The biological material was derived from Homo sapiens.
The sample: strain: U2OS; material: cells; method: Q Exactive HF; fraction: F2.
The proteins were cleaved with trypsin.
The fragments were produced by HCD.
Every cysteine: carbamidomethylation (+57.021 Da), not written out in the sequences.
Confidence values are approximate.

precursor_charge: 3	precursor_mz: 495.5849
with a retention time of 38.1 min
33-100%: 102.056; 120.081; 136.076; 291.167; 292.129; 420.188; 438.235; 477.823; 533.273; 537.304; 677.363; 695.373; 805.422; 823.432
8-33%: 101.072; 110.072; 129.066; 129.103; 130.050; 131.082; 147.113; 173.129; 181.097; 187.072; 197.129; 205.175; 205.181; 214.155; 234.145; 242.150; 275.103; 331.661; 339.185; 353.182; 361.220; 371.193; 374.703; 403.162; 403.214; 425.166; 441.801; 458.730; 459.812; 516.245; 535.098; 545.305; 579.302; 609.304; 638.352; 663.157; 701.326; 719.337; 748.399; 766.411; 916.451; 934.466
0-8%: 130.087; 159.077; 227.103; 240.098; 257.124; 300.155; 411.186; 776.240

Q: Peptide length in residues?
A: It has 14 residues.

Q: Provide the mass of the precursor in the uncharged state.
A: Applying (m/z − 1.00728) × 3 yields 1483.733 Da.

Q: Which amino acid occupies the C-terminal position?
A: K, that is, lysine.

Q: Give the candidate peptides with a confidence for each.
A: {"YQQLEGAGTVFGSK": "99%"}

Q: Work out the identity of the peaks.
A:
- y1, 147.113
- y2, 234.145
- y3, 291.167
- y4, 438.235
- y5, 537.304
- y6, 638.352
- y7, 695.373
- y8, 766.411
- y9, 823.432
- b2, 292.129
- b3, 420.188
- b4, 533.273
- b6, 719.337
- y1-H2O, 129.103
- y1-NH3, 130.087
- y7-H2O, 677.363
- y7-H2O²⁺, 339.185
- y8-H2O, 748.399
- y8-H2O²⁺, 374.703
- y9-H2O, 805.422
- y9-H2O²⁺, 403.214
- y10-H2O, 934.466
- b2-NH3, 275.103
- b3-NH3, 403.162
- b4-NH3, 516.245
- b6-H2O, 701.326
- GA internal, 129.066
- GT-CO internal, 131.082
- GT internal, 159.077
- EG internal, 187.072
- QL-CO internal, 214.155
- QL internal, 242.150
- QQ internal, 257.124
- LEG internal, 300.155
- QLE-H2O internal, 353.182
- QLE internal, 371.193
- imm(Q), 101.072
- imm(E), 102.056
- imm(F), 120.081
- imm(Y), 136.076